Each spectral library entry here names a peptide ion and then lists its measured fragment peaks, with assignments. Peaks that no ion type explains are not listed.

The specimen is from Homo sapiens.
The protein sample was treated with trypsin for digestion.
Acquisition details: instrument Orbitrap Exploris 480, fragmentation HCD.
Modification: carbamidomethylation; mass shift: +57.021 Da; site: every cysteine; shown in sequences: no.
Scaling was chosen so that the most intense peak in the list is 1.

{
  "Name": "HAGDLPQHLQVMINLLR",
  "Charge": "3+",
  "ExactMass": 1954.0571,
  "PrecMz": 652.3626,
  "mz": [986.5834,271.1768,209.1036,428.7070,357.1770,1099.6676,858.5294,175.1188,909.5088,759.4594,873.9924,181.1087,494.2365,731.4258,549.2805,244.0930,485.2509,787.9641],
  "y": [1.00,0.89,0.68,0.61,0.57,0.55,0.48,0.44,0.36,0.33,0.32,0.32,0.30,0.27,0.23,0.20,0.19,0.18],
  "ion": ["y8","y2-NH3","b2","b8 2+","AGDL internal","y9","y7","y1","y16 2+","y6","y15 2+","a2","b5","y12 2+","b10 2+","AGD internal","b9 2+","y13 2+"]
}
Probability correct: 99%

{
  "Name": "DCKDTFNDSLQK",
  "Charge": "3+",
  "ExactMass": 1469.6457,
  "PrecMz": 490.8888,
  "mz": [704.3591,590.3156,851.4329,258.1459,620.2271,687.3373,475.2906,275.1707,276.0656,257.1616,388.2563,602.2252,519.1858],
  "y": [1.00,0.81,0.70,0.67,0.54,0.48,0.44,0.38,0.31,0.29,0.26,0.20,0.19],
  "ion": ["y6","y5","y7","y2-NH3","b5","y6-NH3","y4","y2","b2","y2-H2O","y3","b5-H2O","b4"]
}
Probability correct: 99%

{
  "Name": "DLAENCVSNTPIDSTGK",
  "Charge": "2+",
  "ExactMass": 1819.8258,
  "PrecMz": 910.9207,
  "mz": [1019.5015,717.3794,229.1188,1118.5725,201.1230,300.1559,932.4735,507.2417,1392.6477,818.4273,1278.6018,392.2148,201.0865,703.2704,204.1348,1002.4799,305.1826,429.1997,543.2431,315.1298,1001.4868,1521.6840,275.0804,1104.4669,802.3389,1592.7156,686.2457,1375.6194,1100.5614,915.4506,699.3666,1261.5731,404.1213,374.1514],
  "y": [1.00,0.77,0.39,0.38,0.33,0.29,0.26,0.26,0.25,0.25,0.24,0.21,0.17,0.16,0.14,0.14,0.13,0.12,0.10,0.09,0.09,0.09,0.08,0.08,0.07,0.07,0.07,0.06,0.06,0.05,0.05,0.05,0.04,0.04],
  "ion": ["y10","y7","b2","y11","a2","b3","y9","y5","y13","y8","y12","y4","AE internal","b6","y2","y10-NH3","y3","b4","b5","AEN internal","y10-H2O","y14","NC internal","b10","b7","y15","b6-NH3","y13-NH3","y11-H2O","y9-NH3","y7-H2O","y12-NH3","ENC internal","NCV internal"]
}
Probability correct: 99%